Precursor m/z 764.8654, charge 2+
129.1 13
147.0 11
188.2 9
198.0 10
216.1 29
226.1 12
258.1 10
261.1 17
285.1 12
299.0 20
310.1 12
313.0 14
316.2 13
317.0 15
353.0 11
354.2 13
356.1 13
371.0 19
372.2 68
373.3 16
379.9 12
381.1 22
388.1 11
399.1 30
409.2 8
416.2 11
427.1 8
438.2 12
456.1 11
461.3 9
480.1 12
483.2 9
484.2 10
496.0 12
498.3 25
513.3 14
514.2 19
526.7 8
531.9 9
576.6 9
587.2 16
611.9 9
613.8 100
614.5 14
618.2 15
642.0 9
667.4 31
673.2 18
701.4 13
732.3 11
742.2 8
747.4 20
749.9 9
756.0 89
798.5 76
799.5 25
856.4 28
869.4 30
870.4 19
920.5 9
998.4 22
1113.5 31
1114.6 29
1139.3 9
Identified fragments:
- 756.0: prec-H2O++
- 798.5: y(7)+
- 372.2: y(3)+
- 1113.5: y(10)+
- 869.4: y(8)+
- 399.1: b(4)-NH3+
- 216.1: b(2)+
- 799.5: y(7)+ isotope
- 998.4: y(9)+
- 514.2: b(5)-NH3+
- 870.4: y(8)+ isotope
- 373.3: y(3)+ isotope
- 587.2: y(5)+
- 317.0: b(3)+
- 129.1: y(1)-H2O+
- 701.4: y(6)+
- 354.2: y(3)-H2O+
- 416.2: b(4)+
- 147.0: y(1)+
- 388.1: a(4)+
- 198.0: b(2)-H2O+
- 258.1: y(2)-NH3+
- 483.2: y(4)-NH3+
Candidates, best first:
- QSTVDEAPNSQPQK: firm
PTMs: none | Chemical formula: C62H101N19O26 | Monoisotopic mass: 1527.7165 Da | Mass error: -0.2 ppm | Share of listed intensity explained: 47% | Species: Saccharomyces cerevisiae | Neutral mass: 1527.716 Da | Order not shown by the fragments: Q1-S2, S10-Q11, P12-Q13

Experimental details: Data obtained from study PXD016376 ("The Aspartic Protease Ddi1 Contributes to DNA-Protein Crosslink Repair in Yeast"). Material from Saccharomyces cerevisiae was analysed. Chromatin pellets in 8 M urea, reduced/alkylated, Benzonase plus LysC then trypsin digestion, C18 desalting; 50 cm C18 nano-LC (nLC1000) on Orbitrap Fusion, HCD/EThcD fragmentation, ion-trap MS/MS, SILAC quantification. Sample details: material: chromatin fraction. Protease used: trypsin. The instrument was Orbitrap Fusion, and the fragmentation method was HCD. Fragment m/z values are accurate only to about 0.5.